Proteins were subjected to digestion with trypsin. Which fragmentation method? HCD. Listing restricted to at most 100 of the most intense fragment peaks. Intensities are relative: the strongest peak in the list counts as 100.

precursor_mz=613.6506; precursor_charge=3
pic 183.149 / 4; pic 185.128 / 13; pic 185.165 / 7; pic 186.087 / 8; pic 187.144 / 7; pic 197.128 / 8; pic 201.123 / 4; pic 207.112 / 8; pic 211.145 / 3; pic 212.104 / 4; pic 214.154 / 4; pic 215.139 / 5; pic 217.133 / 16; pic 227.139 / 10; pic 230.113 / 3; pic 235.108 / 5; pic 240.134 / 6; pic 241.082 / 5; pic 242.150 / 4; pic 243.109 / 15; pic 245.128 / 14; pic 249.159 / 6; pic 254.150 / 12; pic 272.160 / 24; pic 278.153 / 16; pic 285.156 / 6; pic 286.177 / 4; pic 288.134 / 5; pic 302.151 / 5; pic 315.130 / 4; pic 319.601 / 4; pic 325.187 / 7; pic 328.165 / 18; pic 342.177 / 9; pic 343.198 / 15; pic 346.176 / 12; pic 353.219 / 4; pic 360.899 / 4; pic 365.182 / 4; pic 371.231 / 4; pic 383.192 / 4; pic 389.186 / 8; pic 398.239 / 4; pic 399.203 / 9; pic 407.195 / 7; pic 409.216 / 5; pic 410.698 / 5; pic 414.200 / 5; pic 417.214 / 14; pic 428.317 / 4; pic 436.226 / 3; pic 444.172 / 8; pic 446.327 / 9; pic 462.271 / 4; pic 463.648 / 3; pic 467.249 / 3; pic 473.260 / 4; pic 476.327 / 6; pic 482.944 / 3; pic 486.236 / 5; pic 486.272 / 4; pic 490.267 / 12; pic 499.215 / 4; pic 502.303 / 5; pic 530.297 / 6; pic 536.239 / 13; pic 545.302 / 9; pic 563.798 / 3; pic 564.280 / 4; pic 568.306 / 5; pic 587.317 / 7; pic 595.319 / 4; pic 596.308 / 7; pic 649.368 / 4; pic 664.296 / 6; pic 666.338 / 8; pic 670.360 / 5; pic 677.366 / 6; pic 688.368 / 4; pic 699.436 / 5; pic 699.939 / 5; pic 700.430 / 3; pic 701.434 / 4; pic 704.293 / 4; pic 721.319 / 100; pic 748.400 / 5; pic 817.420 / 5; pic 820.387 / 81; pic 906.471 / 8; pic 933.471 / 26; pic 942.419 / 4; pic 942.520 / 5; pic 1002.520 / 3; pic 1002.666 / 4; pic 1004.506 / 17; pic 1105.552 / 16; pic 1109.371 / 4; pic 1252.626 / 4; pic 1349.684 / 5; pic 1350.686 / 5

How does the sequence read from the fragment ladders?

Since the precursor at m/z 613.6506 has charge 3+, its neutral mass is 1837.930 Da.

y ions, from the C-terminus, starting at water plus a proton (19.018):
y2 278.153: +259.135 = a gap that may be K + M (this step gives no order)
y3 407.195: +129.042 = E
y4 536.239: +129.044 = E
y5 664.296: +128.057 = Q
y6 721.319: +57.023 = G
y7 820.387: +99.068 = V
y8 933.471: +113.084 = L/I
y9 1004.506: +71.035 = A
y10 1105.552: +101.046 = T
y11 1252.626: +147.074 = F
y12 1349.684: +97.058 = P
Taking the last y ion from MH+ leaves 489.25 = a stretch of undetermined residues

Stepping through the b ions from the N-terminus, beginning from a proton (1.007):
b? 272.160: +271.153 = a stretch of undetermined residues
b? 343.198: +71.038 = A
b? 490.267: +147.069 = F
b? 587.317: +97.050 = P
b? 906.471: +319.154 = a gap that may be R + Y (this step gives no order)

So far the sequence reads {271.153}AFPFTALVGQEE{259.135}, with masses in place of the unread parts. L stands for leucine or isoleucine, which have the same mass.

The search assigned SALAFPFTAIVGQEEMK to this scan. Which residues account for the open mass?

SAL accounts for the 271.153 gap (calc. 271.153).
MK accounts for the 259.135 gap (calc. 259.135).
Total: 1837.928 Da calculated, 1837.930 Da from the precursor.

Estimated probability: 99%
Fragment matches:
  185.128 int AL
  186.087 int GQ
  217.133 int FP-CO
  245.128 int FP
  254.150 b3-H2O
  272.160 b3
  278.153 y2
  285.156 int VGQ
  286.177 int TAI
  315.130 int GQE
  325.187 b4-H2O
  328.165 int PFT-H2O
  343.198 b4
  346.176 int PFT
  389.186 y3-H2O
  398.239 int IVGQ
  407.195 y3
  410.698 y7^2
  414.200 int VGQE
  417.214 int PFTA
  444.172 int GQEE
  462.271 a5
  490.267 b5
  530.297 int PFTAI
  536.239 y4
  587.317 b6
  664.296 y5
  666.338 y12-H2O^2
  704.293 y6-NH3
  721.319 y6
  817.420 b8-H2O
  820.387 y7
  906.471 b9
  933.471 y8
  1004.506 y9
  1105.552 y10
  1252.626 y11
  1349.684 y12
  1350.686 y12 iso1